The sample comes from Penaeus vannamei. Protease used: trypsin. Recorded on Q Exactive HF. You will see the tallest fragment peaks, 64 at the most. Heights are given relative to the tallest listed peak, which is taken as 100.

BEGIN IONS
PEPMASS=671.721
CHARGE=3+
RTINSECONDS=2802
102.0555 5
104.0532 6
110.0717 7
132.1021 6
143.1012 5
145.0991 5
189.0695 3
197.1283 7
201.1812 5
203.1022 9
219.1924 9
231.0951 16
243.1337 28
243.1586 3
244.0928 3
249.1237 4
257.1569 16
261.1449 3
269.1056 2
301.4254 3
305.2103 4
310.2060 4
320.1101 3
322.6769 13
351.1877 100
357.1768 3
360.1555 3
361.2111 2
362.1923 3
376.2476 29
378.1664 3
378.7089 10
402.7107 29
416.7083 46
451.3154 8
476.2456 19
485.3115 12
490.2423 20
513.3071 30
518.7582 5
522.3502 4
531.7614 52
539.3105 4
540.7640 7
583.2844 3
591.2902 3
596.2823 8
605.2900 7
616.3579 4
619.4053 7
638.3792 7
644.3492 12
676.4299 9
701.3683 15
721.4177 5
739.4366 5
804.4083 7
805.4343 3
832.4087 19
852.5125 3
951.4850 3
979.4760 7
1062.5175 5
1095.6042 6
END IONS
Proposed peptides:
#1 (itraq8)-SFVTLQDLEGPAK(itraq8), 0.90
Elemental formula: C77[13C]14H149N21[15N]2O27
Monoisotopic mass: 2012.1404 Da
Explained intensity: 10%
Backbone bonds with an ion: 9 of 12
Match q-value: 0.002
Protein match: Putative alpha-2-macroglobulin receptor-associated protein (C7M84_005991, A0A423TG43)
Position in protein: 198-210
Observed mass: 2012.141 Da
Fragment matches: y1 (451.3154) | y2 (522.3502) | y3 (619.4053) | y3++ (310.2060) | y4 (676.4299) | b2 (539.3105) | b3 (638.3792) | b4 (739.4366) | b5 (852.5125) | b7 (1095.6042) | b4-H2O (721.4177) | E immonium (102.0555) | whole tag (305.2103)